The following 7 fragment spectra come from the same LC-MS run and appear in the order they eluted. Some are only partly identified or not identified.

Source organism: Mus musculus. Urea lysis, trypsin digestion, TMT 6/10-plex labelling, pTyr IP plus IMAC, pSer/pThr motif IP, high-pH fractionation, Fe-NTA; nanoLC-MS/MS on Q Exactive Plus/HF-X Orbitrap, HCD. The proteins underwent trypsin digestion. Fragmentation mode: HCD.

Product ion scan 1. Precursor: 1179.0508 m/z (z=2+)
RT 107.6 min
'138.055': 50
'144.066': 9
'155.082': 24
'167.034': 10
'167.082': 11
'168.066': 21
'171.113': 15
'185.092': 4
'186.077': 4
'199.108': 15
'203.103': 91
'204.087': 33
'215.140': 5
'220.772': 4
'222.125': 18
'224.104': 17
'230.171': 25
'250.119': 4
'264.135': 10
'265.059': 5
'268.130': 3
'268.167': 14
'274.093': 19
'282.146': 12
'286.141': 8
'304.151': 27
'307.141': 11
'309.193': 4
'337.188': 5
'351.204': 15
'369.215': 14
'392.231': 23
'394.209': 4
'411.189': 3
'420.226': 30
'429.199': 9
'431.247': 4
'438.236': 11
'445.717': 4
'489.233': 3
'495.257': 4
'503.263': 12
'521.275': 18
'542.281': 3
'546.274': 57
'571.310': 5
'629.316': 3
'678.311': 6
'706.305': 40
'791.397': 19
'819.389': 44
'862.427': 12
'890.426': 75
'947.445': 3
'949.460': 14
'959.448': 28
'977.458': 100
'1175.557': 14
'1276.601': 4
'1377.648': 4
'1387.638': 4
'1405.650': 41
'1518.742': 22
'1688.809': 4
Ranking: {"(+229.16)-SNDC(+57.02)LASPTTELTS(+79.97)PGLTPS": "90%", "(+229.16)-SNDC(+57.02)LASPTTELT(+79.97)SPGLTPS": "5%"}
Elemental formula: C92[13C]4H159N23[15N]O40PS
Source protein: RUN domain-containing protein 3B (Rundc3b, Q6PDC0)
Position in protein: 389-408
Interpreted peaks, taking the likeliest candidate:
int(PG) 155.082
int(GL) 171.113
y2-H2O+ 185.092
int(PT) 199.108
y2+ 203.103
int(LT) 215.140
whole tag 230.171
int(S(+79.97)P) 265.059
int(PGL) 268.167
y3-H2O+ 286.141
y3+ 304.151
int(LASP) 369.215
int(PTTE) 429.199
b2+ 431.247
int(PTTEL) 542.281
b3+ 546.274
y6+ 571.310
a4+ 678.311
b4+ 706.305
a5+ 791.397
b5+ 819.389
a6+ 862.427
b6+ 890.426
a7+ 949.460
b7-H2O+ 959.448
b7+ 977.458
b9+ 1175.557
b10+ 1276.601
a11+ 1377.648
b11-H2O+ 1387.638
b11+ 1405.650
b12+ 1518.742
b14-H3PO4+ 1688.809

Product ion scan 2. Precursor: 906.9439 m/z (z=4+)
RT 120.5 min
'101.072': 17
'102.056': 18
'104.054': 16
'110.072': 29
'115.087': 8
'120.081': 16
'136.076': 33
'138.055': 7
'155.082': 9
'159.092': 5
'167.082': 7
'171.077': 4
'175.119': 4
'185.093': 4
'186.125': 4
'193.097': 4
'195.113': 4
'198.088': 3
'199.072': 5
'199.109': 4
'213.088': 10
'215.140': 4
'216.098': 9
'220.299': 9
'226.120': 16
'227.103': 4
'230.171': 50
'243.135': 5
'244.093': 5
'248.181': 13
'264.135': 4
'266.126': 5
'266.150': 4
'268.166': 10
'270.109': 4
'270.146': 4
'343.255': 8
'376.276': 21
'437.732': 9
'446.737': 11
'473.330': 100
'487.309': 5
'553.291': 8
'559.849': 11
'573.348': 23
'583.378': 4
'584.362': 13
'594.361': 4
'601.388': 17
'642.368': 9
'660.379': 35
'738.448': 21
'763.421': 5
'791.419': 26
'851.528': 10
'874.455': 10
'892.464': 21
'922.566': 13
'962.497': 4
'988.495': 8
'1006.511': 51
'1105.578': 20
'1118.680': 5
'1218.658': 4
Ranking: {"(+229.16)-LTESMTNVLEGDSM(+15.99)DQDVES(+79.97)PVAIHQPK(+229.16)": "98%"}
Elemental formula: C144[13C]8H249N36[15N]2O57PS2
Source protein: G protein-activated inward rectifier potassium channel 2 (Kcnj6, P48542)
Position in protein: 6-33
Interpreted peaks:
imm(Q) 101.072
imm(E) 102.056
imm(M) 104.054
imm(H) 110.072
int(TN-H2O) 198.088
int(LE-CO) 215.140
int(TN) 216.098
int(QP) 226.120
whole tag 230.171
int(LE) 243.135
int(DQ) 244.093
int(HQ) 266.126
int(PVA) 268.166
b1+ 343.255
y1+ 376.276
y2+ 473.330
y8++ 559.849
b3+ 573.348
y3-H2O+ 583.378
y3-NH3+ 584.362
y9-H3PO4++ 594.361
y3+ 601.388
b4-H2O+ 642.368
b4+ 660.379
y4+ 738.448
a5+ 763.421
b5+ 791.419
y5+ 851.528
b6-H2O+ 874.455
b6+ 892.464
y6+ 922.566
b7-H2O+ 988.495
b7+ 1006.511
b8+ 1105.578
y8+ 1118.680
b9+ 1218.658

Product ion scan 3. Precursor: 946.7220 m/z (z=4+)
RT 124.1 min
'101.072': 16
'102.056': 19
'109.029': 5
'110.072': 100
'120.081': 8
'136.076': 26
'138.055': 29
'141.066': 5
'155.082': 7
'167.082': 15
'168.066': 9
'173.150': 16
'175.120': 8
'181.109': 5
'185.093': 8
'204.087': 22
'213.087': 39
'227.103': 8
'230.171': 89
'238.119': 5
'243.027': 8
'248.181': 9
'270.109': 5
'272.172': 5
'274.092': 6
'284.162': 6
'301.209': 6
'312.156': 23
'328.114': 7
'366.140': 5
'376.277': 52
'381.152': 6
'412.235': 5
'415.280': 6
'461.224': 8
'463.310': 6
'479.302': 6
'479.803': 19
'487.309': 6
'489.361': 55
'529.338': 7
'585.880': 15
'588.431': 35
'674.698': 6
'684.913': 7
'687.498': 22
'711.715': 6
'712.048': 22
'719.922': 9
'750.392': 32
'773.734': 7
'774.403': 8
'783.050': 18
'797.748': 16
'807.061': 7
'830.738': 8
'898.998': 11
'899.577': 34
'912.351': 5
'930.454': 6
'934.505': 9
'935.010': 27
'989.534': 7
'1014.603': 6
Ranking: {"(+229.16)-IK(+229.16)EEVLS(+79.97)ES(+79.97)ETEAHQDAAALDPDVVIK(+229.16)": "45%", "(+229.16)-IK(+229.16)EEVLS(+79.97)ESET(+79.97)EAHQDAAALDPDVVIK(+229.16)": "35%", "(+229.16)-IK(+229.16)EEVLSES(+79.97)ET(+79.97)EAHQDAAALDPDVVIK(+229.16)": "5%"}
Source protein: Anaphase-promoting complex subunit 4 (Anapc4, Q91W96)
Position in protein: 771-797
Interpreted peaks, taking the likeliest candidate:
imm(Q) 101.072
imm(E) 102.056
imm(H) 110.072
whole tag 230.171
int(PDV) 312.156
int(DPD) 328.114
y1+ 376.277
int(HQD) 381.152
b3++ 415.280
b4++ 479.803
y2+ 489.361
b5++ 529.338
b6++ 585.880
y3+ 588.431
y17+++ 674.698
b8-H3PO4++ 684.913
y4+ 687.498
y6+ 899.577
y7+ 1014.603

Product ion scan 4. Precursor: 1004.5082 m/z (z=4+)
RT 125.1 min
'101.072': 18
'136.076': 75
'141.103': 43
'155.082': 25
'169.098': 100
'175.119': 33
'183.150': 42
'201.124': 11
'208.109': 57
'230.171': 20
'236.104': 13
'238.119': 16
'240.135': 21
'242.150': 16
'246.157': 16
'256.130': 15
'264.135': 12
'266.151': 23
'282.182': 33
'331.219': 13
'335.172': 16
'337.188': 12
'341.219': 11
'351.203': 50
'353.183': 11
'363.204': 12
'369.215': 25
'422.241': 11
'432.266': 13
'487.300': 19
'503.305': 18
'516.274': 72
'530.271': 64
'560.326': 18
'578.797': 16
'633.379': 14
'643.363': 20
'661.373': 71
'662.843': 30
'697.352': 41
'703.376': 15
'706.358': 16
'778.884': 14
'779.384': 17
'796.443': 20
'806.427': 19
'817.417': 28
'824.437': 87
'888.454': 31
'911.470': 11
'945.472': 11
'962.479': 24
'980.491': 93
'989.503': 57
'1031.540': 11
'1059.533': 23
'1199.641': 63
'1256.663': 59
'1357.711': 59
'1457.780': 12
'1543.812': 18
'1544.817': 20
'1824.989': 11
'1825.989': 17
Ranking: {"(+229.16)-TTAGTYSS(+79.97)PPPASYSTLQAPALSVTGPITANSEQIAR": "95%"}
Elemental formula: C169[13C]4H278N44[15N]O62P
Source protein: TOM1-like protein 2 (Tom1l2, Q5SRX1)
Position in protein: 187-223
Interpreted peaks:
imm(Q) 101.072
imm(Y) 136.076
int(PA-CO) 141.103
int(GP) 155.082
int(PA) 169.098
y1+ 175.119
int(LS) 201.124
whole tag 230.171
int(PAS-H2O) 238.119
int(APA) 240.135
int(LQ) 242.150
y2+ 246.157
int(PAS) 256.130
int(PPA) 266.151
int(PAL) 282.182
b1+ 331.219
int(PPAS) 353.183
int(PPPA) 363.204
int(PALS) 369.215
b2+ 432.266
y4+ 487.300
b3+ 503.305
b4+ 560.326
a5+ 633.379
b5-H2O+ 643.363
b5+ 661.373
y6+ 703.376
a6+ 796.443
b6-H2O+ 806.427
y7+ 817.417
b6+ 824.437
y8+ 888.454
b7+ 911.470
b8-H3PO4+ 980.491
y9+ 989.503
y11+ 1199.641
y12+ 1256.663
y13+ 1357.711
y15+ 1543.812
y15+ isotope 1544.817
y18+ 1824.989
y18+ isotope 1825.989

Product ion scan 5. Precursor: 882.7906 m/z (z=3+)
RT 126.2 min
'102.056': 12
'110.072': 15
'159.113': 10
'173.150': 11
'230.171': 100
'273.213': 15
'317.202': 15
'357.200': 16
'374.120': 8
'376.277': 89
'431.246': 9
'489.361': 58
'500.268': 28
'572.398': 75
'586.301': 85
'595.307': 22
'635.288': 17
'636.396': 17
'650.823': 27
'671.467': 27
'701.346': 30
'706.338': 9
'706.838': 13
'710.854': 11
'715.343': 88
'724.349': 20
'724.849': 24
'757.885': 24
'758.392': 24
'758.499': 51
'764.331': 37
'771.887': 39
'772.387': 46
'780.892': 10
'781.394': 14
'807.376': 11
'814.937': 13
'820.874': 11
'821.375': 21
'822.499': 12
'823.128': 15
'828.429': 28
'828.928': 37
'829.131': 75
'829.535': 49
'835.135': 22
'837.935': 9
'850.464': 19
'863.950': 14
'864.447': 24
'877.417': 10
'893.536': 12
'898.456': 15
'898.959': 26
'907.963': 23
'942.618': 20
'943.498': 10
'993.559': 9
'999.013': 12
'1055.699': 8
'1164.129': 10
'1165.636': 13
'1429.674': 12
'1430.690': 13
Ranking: {"(+229.16)-SNS(+79.97)GRELTDEEILASVM(+15.99)IK(+229.16)": "95%"}
Elemental formula: C103[13C]8H191N26[15N]2O41PS
Source protein: WD repeat-containing protein 44 (Wdr44, Q6NVE8)
Position in protein: 344-362
Interpreted peaks:
imm(E) 102.056
whole tag 230.171
b1+ 317.202
b5-H3PO4++ 357.200
int(DEE) 374.120
y1+ 376.277
b2+ 431.246
y2+ 489.361
b3-H3PO4+ 500.268
y3-CH4SO+ 572.398
b9-H3PO4++ 586.301
b9++ 635.288
y3+ 636.396
b10-H3PO4++ 650.823
y4-CH4SO+ 671.467
b11-H3PO4++ 715.343
y5-CH4SO+ 758.499
b11++ 764.331
b12-H3PO4++ 771.887
b12-H3PO4++ isotope 772.387
b12++ 820.874
b12++ isotope 821.375
y5+ 822.499
b13-H3PO4++ 828.429
b13-H3PO4++ isotope 828.928
y6-CH4SO+ 829.535
b14-H3PO4++ 863.950
b14-H3PO4++ isotope 864.447
b13++ 877.417
y6+ 893.536
y7-CH4SO+ 942.618
y8-CH4SO+ 1055.699
b11-H3PO4+ 1429.674

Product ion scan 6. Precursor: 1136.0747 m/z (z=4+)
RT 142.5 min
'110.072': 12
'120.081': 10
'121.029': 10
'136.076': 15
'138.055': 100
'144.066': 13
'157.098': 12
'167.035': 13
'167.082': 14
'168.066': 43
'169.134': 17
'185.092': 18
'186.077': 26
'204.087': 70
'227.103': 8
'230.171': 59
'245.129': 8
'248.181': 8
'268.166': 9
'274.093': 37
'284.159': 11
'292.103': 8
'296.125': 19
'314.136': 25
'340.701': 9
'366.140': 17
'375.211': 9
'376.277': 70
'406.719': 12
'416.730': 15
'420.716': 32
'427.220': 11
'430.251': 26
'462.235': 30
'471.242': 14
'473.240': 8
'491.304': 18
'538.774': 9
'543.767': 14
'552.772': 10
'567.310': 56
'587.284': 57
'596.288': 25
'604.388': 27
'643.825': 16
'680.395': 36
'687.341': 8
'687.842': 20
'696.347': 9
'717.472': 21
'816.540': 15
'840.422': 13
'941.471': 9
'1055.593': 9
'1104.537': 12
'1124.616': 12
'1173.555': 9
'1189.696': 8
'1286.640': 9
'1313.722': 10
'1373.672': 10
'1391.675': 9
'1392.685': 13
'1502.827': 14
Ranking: {"(+229.16)-AEHIC(+57.02)TYSLSPSELPVASVEK(+229.16)DS(+79.97)PESPFEVIIDK(+229.16)": "40%", "(+229.16)-AEHIC(+57.02)TYS(+79.97)LSPSELPVASVEK(+229.16)DSPESPFEVIIDK(+229.16)": "15%", "(+229.16)-AEHIC(+57.02)TYSLSPSELPVAS(+79.97)VEK(+229.16)DSPESPFEVIIDK(+229.16)": "10%", "(+229.16)-AEHIC(+57.02)TYSLSPSELPVASVEK(+229.16)DSPES(+79.97)PFEVIIDK(+229.16)": "5%"}
Interpreted peaks, taking the likeliest candidate:
imm(H) 110.072
imm(F) 120.081
imm(Y) 136.076
int(SP-CO) 157.098
int(SP-H2O) 167.082
int(SP) 185.092
int(PE) 227.103
whole tag 230.171
int(PF) 245.129
int(PVA) 268.166
b3++ 284.159
int(PSE-H2O) 296.125
int(PSE) 314.136
b4++ 340.701
y1+ 376.277
b5++ 420.716
int(PSEL) 427.220
b2+ 430.251
b6-H2O++ 462.235
b6++ 471.242
int(PFEV) 473.240
y2+ 491.304
b7-H2O++ 543.767
b7++ 552.772
b3+ 567.310
b8-H2O++ 587.284
b8++ 596.288
y3+ 604.388
b9-H2O++ 643.825
b4+ 680.395
b10-H2O++ 687.341
b10++ 696.347
y4+ 717.472
y5+ 816.540
b5+ 840.422
b6+ 941.471
b7+ 1104.537
b8-H2O+ 1173.555
y8+ 1189.696
b9-H2O+ 1286.640
y20-H3PO4++ 1313.722
b10-H2O+ 1373.672
b10+ 1391.675
b10+ isotope 1392.685
y11+ 1502.827

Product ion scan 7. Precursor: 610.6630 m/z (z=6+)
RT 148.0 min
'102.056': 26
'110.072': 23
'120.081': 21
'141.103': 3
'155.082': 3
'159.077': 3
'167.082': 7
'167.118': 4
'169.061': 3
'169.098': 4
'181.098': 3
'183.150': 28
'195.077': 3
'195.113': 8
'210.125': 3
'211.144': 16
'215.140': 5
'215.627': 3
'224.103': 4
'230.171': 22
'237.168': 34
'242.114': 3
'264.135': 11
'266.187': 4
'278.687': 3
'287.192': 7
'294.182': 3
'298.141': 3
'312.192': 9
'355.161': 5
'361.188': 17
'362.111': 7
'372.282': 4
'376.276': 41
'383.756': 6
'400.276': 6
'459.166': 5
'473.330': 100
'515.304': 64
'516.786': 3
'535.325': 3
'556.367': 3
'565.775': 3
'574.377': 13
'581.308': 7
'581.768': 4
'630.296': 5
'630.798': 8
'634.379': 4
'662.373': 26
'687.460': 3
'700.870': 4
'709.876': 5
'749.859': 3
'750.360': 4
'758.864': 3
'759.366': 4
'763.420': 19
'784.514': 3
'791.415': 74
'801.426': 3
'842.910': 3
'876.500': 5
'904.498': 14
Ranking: {"(+229.16)-GLDFEIPPPS(+79.97)PPLNLHELSGPAEGTPLTPK(+229.16)": "40%", "(+229.16)-GLDFEIPPPSPPLNLHELSGPAEGT(+79.97)PLTPK(+229.16)": "35%", "(+229.16)-GLDFEIPPPSPPLNLHELS(+79.97)GPAEGTPLTPK(+229.16)": "10%"}
Source protein: SRC kinase signaling inhibitor 1 (Srcin1, Q9QWI6)
Position in protein: 924-953
Interpreted peaks, taking the likeliest candidate:
imm(E) 102.056
imm(H) 110.072
imm(F) 120.081
int(PA-CO) 141.103
int(GP) 155.082
int(GT) 159.077
int(PP-CO) 167.118
int(PA) 169.098
int(IP-CO) 183.150
int(PP) 195.113
int(IP) 211.144
int(LT) 215.140
int(SGP-H2O) 224.103
whole tag 230.171
y2++ 237.168
int(SGP) 242.114
y3-H2O++ 278.687
b1+ 287.192
int(TPL-H2O) 294.182
int(PAE) 298.141
int(TPL) 312.192
int(GPAE) 355.161
int(PPS(+79.97)) 362.111
a2+ 372.282
y1+ 376.276
y5-H2O++ 383.756
b2+ 400.276
int(PPPS(+79.97)) 459.166
y2+ 473.330
b3+ 515.304
int(PPLNL) 535.325
y3-H2O+ 556.367
y3+ 574.377
a4+ 634.379
b4+ 662.373
y4+ 687.460
a5+ 763.420
y5+ 784.514
b5+ 791.415
a6+ 876.500
b6+ 904.498